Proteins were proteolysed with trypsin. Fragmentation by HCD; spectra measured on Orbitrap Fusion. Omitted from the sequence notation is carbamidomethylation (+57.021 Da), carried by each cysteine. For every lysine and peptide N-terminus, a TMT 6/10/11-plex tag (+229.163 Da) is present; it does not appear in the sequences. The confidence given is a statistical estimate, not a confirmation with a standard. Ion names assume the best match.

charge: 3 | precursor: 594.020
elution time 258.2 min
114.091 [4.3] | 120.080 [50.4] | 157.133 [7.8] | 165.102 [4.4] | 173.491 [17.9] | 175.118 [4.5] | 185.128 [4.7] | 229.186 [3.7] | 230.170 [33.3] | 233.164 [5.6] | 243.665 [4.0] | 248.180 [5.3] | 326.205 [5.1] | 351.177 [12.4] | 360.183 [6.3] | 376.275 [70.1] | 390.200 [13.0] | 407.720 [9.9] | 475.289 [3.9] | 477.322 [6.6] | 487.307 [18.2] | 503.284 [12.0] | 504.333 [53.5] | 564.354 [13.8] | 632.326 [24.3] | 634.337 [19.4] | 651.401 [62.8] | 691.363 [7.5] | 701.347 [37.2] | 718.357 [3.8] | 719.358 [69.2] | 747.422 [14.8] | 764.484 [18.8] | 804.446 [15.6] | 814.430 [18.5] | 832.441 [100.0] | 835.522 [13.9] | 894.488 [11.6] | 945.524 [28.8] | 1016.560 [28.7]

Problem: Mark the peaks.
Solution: immonium F 120.080, int(IA-CO) 157.133, int(IA) 185.128, tag ion 230.170, y3^2+ 326.205, y1 376.275, b1 390.200, a2 475.289, y2-NH3 487.307, b2 503.284, y2 504.333, b3 632.326, y3 651.401, a4 691.363, b4-H2O 701.347, b4 719.358, y4 764.484, a5 804.446, b5-H2O 814.430, b5 832.441, y5 835.522, b6 945.524, b7 1016.560

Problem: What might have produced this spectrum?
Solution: CIESLIAIFQK
Probability correct: 0.99

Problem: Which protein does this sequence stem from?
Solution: Protein S100-A11 (S100A11, P31950), residues 11 to 21.

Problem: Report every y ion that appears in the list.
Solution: y1, y2, y3, y4 and y5.